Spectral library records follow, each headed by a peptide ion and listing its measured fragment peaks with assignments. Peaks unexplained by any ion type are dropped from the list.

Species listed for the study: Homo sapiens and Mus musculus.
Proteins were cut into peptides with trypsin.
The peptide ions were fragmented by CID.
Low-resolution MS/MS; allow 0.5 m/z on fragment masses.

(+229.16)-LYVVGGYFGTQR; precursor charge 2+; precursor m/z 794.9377
315.26 69 a1
343.31 233 b1
478.27 92 a2
506.32 420 b2
577.47 308 a3
591.23 125 y5-NH3
605.46 382 b3
608.56 164 y5
676.57 66 a4
704.45 296 b4
705.37 154 b4 13C
785.99 360 precursor-H2O^2
818.54 119 b6
828.38 199 y7
885.35 512 y8
886.18 89 y8 13C
981.40 208 b7
984.44 604 y9
985.34 86 y9 13C
1083.56 379 y10
1246.73 999 y11
1286.73 75 b10
1414.81 296 b11
How sure: high

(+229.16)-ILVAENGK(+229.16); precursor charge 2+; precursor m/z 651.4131
315.38 242 a1
343.29 552 b1
376.34 105 y1
428.39 37 a2
433.32 189 y2
456.36 885 b2
457.24 25 b2 13C
480.41 25 y7^2
527.35 46 a3
547.38 511 y3
555.34 792 b3
556.19 29 b3 13C
626.39 310 b4
627.49 31 b4 13C
642.80 480 precursor-H2O^2
658.35 24 y4-H2O
659.34 37 y4-NH3
676.31 365 y4
677.23 25 y4 13C
727.53 30 a5
730.33 25 y5-NH3
747.37 999 y5
748.40 84 y5 13C
755.48 360 b5
756.50 22 b5 13C
829.51 41 y6-NH3
841.55 28 a6
846.42 637 y6
847.27 89 y6 13C
869.48 117 b6
870.32 27 b6 13C
926.47 27 b7
942.55 61 y7-NH3
959.67 997 y7
How sure: high

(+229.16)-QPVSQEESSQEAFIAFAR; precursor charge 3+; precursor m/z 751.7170
358.36 143 b1
359.32 38 b1 13C
393.24 349 y3
394.36 92 y3 13C
464.18 602 y4
554.32 205 b3
555.35 40 b3 13C
577.26 161 y5
578.29 75 y5 13C
592.22 66 b9-H2O^2
613.82 36 y11^2
724.42 297 y6
725.30 96 y6 13C
729.89 558 b11^2
742.82 54 y13^2
765.48 305 b12^2
769.42 72 b5
795.40 209 y7
796.30 52 y7 13C
838.78 193 b13^2
895.70 999 b14^2
898.51 62 b6
924.43 65 y8
930.81 335 b15^2
1004.88 203 b16^2
1027.49 77 b7
1028.50 56 b7 13C
1040.40 119 b17^2
1052.63 50 y9
1053.63 36 y9 13C
1114.58 37 b8
1201.52 42 b9
How sure: high